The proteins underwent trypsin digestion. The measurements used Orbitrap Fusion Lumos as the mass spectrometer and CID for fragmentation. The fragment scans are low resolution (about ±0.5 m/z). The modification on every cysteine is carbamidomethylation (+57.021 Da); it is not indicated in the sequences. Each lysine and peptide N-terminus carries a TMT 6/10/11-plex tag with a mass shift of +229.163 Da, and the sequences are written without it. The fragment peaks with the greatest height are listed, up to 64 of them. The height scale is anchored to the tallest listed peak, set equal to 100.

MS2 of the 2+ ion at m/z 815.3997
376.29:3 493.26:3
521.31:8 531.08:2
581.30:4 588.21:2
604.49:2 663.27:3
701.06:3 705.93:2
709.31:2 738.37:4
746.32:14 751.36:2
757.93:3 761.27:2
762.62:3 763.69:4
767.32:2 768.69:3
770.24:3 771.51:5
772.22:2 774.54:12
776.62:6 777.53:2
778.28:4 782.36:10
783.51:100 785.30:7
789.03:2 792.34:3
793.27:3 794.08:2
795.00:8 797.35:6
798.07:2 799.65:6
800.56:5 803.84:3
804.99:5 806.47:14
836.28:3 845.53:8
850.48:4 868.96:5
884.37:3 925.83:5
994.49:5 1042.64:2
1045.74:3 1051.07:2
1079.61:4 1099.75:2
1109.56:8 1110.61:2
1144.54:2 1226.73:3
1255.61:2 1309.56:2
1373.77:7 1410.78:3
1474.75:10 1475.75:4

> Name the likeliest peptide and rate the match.
SGFPQVSM[Oxidation]FFTH (99%)

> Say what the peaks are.
- 785.30: y6
- 884.37: y7
- 1109.56: y9
- 521.31: b3
- 746.32: b5
- 845.53: b6
- 1079.61: b8
- 1226.73: b9
- 1373.77: b10
- 1474.75: b11
- 767.32: y6-18
- 994.49: y8-18
- 493.26: a3
- 806.47: precursor-18^2+
- 1110.61: y9 13C
- 1475.75: b11 13C

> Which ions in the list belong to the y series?
y6, y7 and y9.

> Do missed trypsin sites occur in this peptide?
None.